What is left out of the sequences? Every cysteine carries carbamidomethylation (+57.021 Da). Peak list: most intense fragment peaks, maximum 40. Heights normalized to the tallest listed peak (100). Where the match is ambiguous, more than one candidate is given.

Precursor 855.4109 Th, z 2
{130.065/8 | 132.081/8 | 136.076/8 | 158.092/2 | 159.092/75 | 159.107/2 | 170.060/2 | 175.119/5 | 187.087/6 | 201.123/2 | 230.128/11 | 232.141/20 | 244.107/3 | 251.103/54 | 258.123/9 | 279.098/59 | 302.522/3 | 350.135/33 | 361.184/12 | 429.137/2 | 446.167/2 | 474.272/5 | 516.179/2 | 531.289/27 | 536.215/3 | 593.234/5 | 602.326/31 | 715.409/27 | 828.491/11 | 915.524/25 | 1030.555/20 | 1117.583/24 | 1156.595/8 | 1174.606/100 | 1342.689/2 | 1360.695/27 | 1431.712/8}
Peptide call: DYAWGSDSLLAGLEGR (confidence 99%)
Modified residues: none; Chemical formula: C75H112N20O26; Bonds covered: 14 of 15; Observed mass: 1708.807 Da; Residues whose order the peaks leave open: D1-Y2
Matched peaks: 136.076 -> imm. Y; 158.092 -> y1-NH3; 159.092 -> imm. W; 175.119 -> y1; 201.123 -> internal SL; 230.128 -> internal AW-CO; 232.141 -> y2; 244.107 -> internal WG; 251.103 -> a2; 258.123 -> internal AW; 279.098 -> b2; 350.135 -> b3; 361.184 -> y3; 446.167 -> internal WGSD; 474.272 -> y4; 531.289 -> y5; 536.215 -> b4; 593.234 -> b5; 602.326 -> y6; 715.409 -> y7; 828.491 -> y8; 915.524 -> y9; 1030.555 -> y10; 1117.583 -> y11; 1156.595 -> y12-H2O; 1174.606 -> y12; 1342.689 -> y13-H2O; 1360.695 -> y13; 1431.712 -> y14

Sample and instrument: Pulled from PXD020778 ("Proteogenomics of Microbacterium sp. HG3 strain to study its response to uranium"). Sample from Microbacterium sp. Experimental condition: strain: HG3. Digestion enzyme: trypsin. Data acquired on Q Exactive HF.